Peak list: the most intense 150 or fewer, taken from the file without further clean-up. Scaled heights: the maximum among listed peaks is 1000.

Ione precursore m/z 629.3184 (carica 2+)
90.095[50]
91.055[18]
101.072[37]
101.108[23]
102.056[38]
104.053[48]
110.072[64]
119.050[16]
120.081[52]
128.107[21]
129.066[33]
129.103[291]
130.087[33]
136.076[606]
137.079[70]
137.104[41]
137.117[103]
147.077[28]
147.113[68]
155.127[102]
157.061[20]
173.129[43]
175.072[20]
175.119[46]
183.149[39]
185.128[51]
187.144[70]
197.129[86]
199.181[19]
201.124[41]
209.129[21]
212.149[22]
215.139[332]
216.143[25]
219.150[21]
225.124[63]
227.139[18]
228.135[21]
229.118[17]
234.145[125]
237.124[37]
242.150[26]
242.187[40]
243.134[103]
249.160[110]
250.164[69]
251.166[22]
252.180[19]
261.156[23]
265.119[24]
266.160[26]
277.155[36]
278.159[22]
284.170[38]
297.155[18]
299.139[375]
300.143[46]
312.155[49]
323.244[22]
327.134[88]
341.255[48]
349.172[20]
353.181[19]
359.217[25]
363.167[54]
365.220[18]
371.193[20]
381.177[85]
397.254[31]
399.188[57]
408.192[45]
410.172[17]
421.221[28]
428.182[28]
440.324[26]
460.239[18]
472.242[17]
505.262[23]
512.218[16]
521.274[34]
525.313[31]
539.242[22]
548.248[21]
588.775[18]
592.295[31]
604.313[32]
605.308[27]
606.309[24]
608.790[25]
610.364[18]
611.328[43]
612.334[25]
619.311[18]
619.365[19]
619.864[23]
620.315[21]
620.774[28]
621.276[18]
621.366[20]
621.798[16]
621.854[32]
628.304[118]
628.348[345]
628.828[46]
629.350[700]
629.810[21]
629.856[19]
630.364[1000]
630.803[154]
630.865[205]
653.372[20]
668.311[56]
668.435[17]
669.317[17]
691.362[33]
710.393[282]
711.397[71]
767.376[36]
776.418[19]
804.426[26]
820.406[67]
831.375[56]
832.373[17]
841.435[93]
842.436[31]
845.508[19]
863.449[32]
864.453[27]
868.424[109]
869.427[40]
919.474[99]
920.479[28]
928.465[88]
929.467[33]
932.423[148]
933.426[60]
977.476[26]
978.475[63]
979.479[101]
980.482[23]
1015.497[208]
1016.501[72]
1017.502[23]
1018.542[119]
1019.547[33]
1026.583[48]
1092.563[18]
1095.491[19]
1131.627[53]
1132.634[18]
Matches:
1) ELSSMGQQLEK(+8.01) [high]
PTMs: a heavy SILAC label on K11; Elemental formula: C45[13C]6H88N12[15N]2O20S; Precursor mass error: +4.8 ppm; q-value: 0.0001
Marked peaks: immonium Q (101.072); a1 (102.056); immonium M (104.053); y1-H2O (137.117); y1 (155.127); a2 (215.139); a2 isotope (216.143); b2-H2O (225.124); b2 (243.134); y2-H2O (266.160); y2 (284.170); b3-H2O (312.155); QLE-H2O internal (353.181); QLE internal (371.193); y3 (397.254); b4-H2O (399.188); y7^2+ (421.221); y4 (525.313); parent-H2O^2+ (620.315); y5 (653.372); y6 (710.393); y6 isotope (711.397); y7 (841.435); y7 isotope (842.436); y8 (928.465); y8 isotope (929.467); y9 (1015.497); y9 isotope (1016.501); y9 2nd isotope (1017.502)

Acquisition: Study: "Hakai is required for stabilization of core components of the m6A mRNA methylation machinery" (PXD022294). This sample is of Drosophila melanogaster origin. Experimental condition: strain: S2R+; material: cells; silac mix: Hakai knockdown (heavy) vs lacZ control knockdown (light), forward. The peptides result from digestion with trypsin. Fragmentation by HCD; spectra measured on Q Exactive Plus.